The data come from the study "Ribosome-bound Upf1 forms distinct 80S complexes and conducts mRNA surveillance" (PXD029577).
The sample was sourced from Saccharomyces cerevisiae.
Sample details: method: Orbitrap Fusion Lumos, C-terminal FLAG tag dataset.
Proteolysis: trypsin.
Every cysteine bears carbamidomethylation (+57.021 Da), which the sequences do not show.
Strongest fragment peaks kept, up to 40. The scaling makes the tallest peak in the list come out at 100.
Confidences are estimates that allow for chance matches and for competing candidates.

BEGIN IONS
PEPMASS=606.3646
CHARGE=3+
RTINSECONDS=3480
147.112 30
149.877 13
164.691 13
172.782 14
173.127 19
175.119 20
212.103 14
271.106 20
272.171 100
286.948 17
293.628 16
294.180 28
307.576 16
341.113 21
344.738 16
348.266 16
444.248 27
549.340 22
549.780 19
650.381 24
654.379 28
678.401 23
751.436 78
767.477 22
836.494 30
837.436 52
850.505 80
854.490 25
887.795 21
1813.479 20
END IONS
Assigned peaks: 147.11 -> y1 +K, 294.18 -> y2 +F, 549.34 -> y5 +AAL, 650.38 -> y6 +T, 751.44 -> y7 +T, 850.51 -> y8 +V, 444.25 -> b4, 654.38 -> b6 +PL, 767.48 -> b7 +L, 854.49 -> b8 +S, 836.49 -> b8-H2O
Possible sequences:
1) IKDSPLLSIVTTAALFK: very high
Formula: C85H145N19O24 | Matched intensity: 47% | Backbone bonds with an ion: 10 of 16 | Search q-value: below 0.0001 | Protein: Nucleolar pre-ribosomal-associated protein 1 (URB1, P34241) | Protein positions: 1050-1066 | Measured neutral mass: 1816.072 Da